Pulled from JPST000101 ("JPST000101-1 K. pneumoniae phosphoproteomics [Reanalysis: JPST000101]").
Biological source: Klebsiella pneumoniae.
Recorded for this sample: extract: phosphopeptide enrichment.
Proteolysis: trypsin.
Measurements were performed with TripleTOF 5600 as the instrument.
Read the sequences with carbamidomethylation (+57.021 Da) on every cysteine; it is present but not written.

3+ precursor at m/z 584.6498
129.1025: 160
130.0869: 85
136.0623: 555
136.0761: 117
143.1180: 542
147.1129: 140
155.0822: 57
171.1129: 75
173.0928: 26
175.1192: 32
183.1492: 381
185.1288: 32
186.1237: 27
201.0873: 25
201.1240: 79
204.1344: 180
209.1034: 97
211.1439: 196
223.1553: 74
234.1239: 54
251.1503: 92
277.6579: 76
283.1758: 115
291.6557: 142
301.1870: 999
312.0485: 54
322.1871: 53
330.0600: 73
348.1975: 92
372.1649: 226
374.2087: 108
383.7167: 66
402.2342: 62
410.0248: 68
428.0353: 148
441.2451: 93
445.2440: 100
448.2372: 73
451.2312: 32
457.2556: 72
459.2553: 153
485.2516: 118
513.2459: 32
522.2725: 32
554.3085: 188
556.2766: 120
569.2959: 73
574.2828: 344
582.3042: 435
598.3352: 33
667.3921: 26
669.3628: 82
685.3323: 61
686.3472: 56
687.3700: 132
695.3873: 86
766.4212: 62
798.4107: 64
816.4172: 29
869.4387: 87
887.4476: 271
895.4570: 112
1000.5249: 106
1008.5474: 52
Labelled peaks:
* 147.1129 = y(1) +K
* 204.1344 = y(2) +G
* 301.1870 = y(3) +P
* 402.2342 = y(4) +T
* 459.2553 = y(5) +G
* 574.2828 = y(6) +N[Deamidated]
* 687.3700 = y(7) +L
* 816.4172 = y(8) +E
* 887.4476 = y(9) +A
* 1000.5249 = y(10) +I
* 569.2959 = y(11)(2+) +H
* 686.3472 = y(13)(2+) +YA
* 171.1129 = b(2) +GL
* 129.1025 = y(1)-H2O
* 130.0869 = y(1)-NH3
* 186.1237 = y(2)-H2O
* 283.1758 = y(3)-H2O
* 441.2451 = y(5)-H2O
* 556.2766 = y(6)-H2O
* 669.3628 = y(7)-H2O
* 869.4387 = y(9)-H2O
* 143.1180 = a(2)
* 155.0822 = internal PG
* 173.0928 = internal AE-CO
* 183.1492 = internal LP-CO
* 185.1288 = internal IA
* 201.0873 = internal AE
* 209.1034 = internal AH
* 211.1439 = internal LP
* 223.1553 = internal HI-CO
* 251.1503 = internal HI
* 322.1871 = internal AHI
* 372.1649 = internal YAH
* 374.2087 = internal PLY
* 445.2440 = internal PLYA
* 451.2312 = internal HIAE
* 485.2516 = internal LYAH
* 582.3042 = internal PLYAH
* 695.3873 = internal PLYAHI
* 136.0761 = imm(Y)
Possible sequences:
1) GLPLYAHIAELN[Deamidated]GTPGK | confident
Mods: deamidation on N12; Monoisotopic mass: 1750.9254 Da; Error: +1.2 ppm; Bonds covered: 13 of 16; Organism: Klebsiella pneumoniae; Order not shown by the fragments: G1-L2, P3-L4, Y5-A6